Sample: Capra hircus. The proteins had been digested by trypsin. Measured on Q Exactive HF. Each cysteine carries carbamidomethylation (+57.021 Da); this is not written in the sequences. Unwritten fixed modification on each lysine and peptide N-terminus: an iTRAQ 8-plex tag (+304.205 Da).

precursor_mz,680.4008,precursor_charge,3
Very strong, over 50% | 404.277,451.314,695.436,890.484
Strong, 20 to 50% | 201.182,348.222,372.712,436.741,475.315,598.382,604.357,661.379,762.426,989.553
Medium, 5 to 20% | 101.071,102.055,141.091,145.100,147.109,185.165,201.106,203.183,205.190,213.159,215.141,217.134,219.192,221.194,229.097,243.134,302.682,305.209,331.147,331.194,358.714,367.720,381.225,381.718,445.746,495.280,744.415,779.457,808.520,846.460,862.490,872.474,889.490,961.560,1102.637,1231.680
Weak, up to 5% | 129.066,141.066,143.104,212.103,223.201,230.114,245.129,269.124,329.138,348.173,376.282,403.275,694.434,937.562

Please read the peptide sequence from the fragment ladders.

Precursor (3+) at m/z 680.4008: neutral mass 2038.181 Da.

y fragments, read from the C-terminus, starting with one water and one proton (19.018):
y1 451.314: +432.296 = K(+304.21)
y2 598.382: +147.068 = F
y3 695.436: +97.054 = P
y4 808.520: +113.084 = L/I
y5 937.562: +129.042 = E
From the final y ion to the full peptide (MH+): 1101.63 = a stretch of undetermined residues

b series, read from the N-terminus, beginning at a proton (1.007):
b1 404.277: +403.270 = V with the terminal +304.21
b2 475.315: +71.038 = A
b3 604.357: +129.042 = E
b4 661.379: +57.022 = G
b5 762.426: +101.047 = T
b6 890.484: +128.058 = Q
b7 989.553: +99.069 = V
b8 1102.637: +113.084 = L/I
b9 1231.680: +129.043 = E

The peptide that matches is VAEGTQVLELPFK, with a calculated mass of 2038.192 Da. The steps do not tell L from I, so the letters chosen there are not shown by the ladders.

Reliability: 99%
Peak assignments: 451.314 -> y(1)+ | 598.382 -> y(2)+ | 695.436 -> y(3)+ | 348.222 -> y(3)++ | 808.520 -> y(4)+ | 937.562 -> y(5)+ | 404.277 -> b(1)+ | 475.315 -> b(2)+ | 604.357 -> b(3)+ | 661.379 -> b(4)+ | 762.426 -> b(5)+ | 890.484 -> b(6)+ | 989.553 -> b(7)+ | 1102.637 -> b(8)+ | 1231.680 -> b(9)+ | 744.415 -> b(5)-H2O+ | 872.474 -> b(6)-H2O+ | 376.282 -> a(1)+ | 862.490 -> a(6)+ | 961.560 -> a(7)+ | 185.165 -> int(VL-CO) | 212.103 -> int(TQ-H2O) | 213.159 -> int(VL) | 217.134 -> int(PF-CO) | 230.114 -> int(TQ) | 243.134 -> int(LE) | 245.129 -> int(PF) | 101.071 -> imm. Q | 102.055 -> imm. E | 305.209 -> intact tag